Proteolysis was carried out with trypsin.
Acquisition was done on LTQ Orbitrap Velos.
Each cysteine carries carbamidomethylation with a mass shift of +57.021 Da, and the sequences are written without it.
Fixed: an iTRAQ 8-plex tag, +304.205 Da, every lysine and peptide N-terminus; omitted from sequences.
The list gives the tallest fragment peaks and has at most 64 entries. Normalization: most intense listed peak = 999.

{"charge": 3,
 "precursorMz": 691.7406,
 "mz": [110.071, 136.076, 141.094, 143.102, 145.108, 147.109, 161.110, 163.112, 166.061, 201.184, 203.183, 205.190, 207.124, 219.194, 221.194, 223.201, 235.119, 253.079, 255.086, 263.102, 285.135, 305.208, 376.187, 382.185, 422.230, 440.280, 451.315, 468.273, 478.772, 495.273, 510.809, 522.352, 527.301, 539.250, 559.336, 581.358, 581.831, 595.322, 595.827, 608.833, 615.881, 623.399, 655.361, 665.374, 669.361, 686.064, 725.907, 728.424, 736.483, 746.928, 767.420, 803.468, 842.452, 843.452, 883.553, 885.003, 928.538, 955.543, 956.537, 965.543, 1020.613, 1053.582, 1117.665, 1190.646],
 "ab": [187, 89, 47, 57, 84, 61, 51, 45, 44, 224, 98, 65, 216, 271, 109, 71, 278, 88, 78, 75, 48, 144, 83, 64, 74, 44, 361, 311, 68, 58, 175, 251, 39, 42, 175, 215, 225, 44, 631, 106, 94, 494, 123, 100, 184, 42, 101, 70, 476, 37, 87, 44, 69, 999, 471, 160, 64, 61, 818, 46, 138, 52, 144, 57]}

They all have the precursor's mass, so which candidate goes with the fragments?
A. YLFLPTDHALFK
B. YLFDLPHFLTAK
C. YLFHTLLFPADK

Choice B, YLFDLPHFLTAK.

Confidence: firm, 99%
Peak labels:
b4+ 843.452
b5+ 956.537
b7++ 595.827
y3+ 623.399
y4+ 736.483
y5+ 883.553
y1+ 451.315
b1+ 468.273
internal PH 235.119
y2+ 522.352
internal PH-CO 207.124
b2+ 581.358
imm. H 110.071
b8++ 669.361
y6++ 510.809
y7++ 559.336
y7+ 1117.665
y6+ 1020.613
b9++ 725.907
y8++ 615.881
imm. Y 136.076
b10-H2O++ 767.420
internal LFD 376.187
internal FD 263.102
b3+ 728.424
a5+ 928.538
internal PHF 382.185
internal LPHF 495.273
b7+ 1190.646
b6+ 1053.582
internal HF 285.135
a1+ 440.280
y11++ 803.468
prec-NH3+++ 686.064
y10++ 746.928